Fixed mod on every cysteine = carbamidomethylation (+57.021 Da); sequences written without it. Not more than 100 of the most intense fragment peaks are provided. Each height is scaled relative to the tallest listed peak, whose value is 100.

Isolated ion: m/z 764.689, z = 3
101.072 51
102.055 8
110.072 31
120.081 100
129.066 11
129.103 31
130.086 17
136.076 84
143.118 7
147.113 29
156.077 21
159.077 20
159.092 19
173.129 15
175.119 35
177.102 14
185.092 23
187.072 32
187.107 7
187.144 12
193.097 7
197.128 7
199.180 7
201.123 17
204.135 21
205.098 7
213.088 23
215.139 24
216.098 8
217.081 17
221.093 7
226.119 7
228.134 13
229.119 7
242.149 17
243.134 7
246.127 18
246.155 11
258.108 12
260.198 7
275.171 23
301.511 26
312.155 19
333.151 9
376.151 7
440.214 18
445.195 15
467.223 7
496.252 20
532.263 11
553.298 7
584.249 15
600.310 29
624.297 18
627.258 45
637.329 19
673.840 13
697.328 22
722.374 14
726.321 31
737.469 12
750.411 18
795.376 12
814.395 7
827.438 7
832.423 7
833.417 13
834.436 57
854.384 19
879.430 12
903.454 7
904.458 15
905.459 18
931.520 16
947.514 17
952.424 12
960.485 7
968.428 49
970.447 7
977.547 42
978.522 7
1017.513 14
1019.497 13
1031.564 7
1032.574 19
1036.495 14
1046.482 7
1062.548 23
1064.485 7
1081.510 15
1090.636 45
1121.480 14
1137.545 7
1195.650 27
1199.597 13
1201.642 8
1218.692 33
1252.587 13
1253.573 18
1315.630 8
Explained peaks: 101.072 [immonium Q]; 102.055 [immonium E]; 120.081 [immonium F]; 136.076 [immonium Y]; 175.119 [y1]; 217.081 [b2]; 312.155 [b3-H2O]; 445.195 [b4]; 467.223 [y3]; 532.263 [y8-H2O(2+)]; 627.258 [y4]; 726.321 [y5]; 814.395 [b7]; 854.384 [y6]; 968.428 [y7]; 1036.495 [a9]; 1046.482 [b9-H2O]; 1064.485 [b9]; 1081.510 [y8]; 1315.630 [y10]
What it could be: {"TDLDLQQYSFINQVCYER": "firm"}
PTMs: only the fixed ones | Theoretical neutral mass: 2291.0528 Da | Matched intensity: 30% | Bond coverage: 12 of 17 | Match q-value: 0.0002

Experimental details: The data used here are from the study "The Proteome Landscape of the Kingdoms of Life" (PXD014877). Sample conditions: organism: Gallus gallus; fraction: high-pH fraction 7. Proteolysis: trypsin. Acquisition details: instrument Q Exactive, fragmentation HCD.